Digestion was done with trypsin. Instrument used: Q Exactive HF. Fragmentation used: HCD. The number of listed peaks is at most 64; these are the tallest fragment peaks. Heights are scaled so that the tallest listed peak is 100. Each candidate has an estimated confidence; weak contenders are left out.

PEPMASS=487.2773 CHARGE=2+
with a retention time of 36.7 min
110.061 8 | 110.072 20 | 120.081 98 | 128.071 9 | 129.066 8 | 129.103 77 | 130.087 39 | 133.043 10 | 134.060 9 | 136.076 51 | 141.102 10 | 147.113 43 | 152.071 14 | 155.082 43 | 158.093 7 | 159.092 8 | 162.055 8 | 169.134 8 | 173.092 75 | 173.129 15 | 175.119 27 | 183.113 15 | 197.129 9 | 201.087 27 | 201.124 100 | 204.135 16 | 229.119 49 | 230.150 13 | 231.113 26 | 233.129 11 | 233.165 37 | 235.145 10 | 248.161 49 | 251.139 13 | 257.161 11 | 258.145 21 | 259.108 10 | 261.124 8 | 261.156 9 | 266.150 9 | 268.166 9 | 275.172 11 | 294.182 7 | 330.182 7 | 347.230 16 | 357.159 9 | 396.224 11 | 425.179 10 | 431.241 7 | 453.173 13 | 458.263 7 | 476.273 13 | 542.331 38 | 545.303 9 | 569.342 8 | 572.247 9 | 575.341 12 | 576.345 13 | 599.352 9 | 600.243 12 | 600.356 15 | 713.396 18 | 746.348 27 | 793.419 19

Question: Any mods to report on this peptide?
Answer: Negative.

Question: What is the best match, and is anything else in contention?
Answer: {"FIGNPGIQK": 0.98}

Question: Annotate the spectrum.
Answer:
ion	m/z
immonium F	120.081
y1-18	129.103
y1	147.113
y1-17	130.087
y5	542.331
a2	233.165
y2-17	258.145
y7	713.396
y2	275.172
y2-18	257.161
int(PGIQ)	396.224
int(PGI)	268.166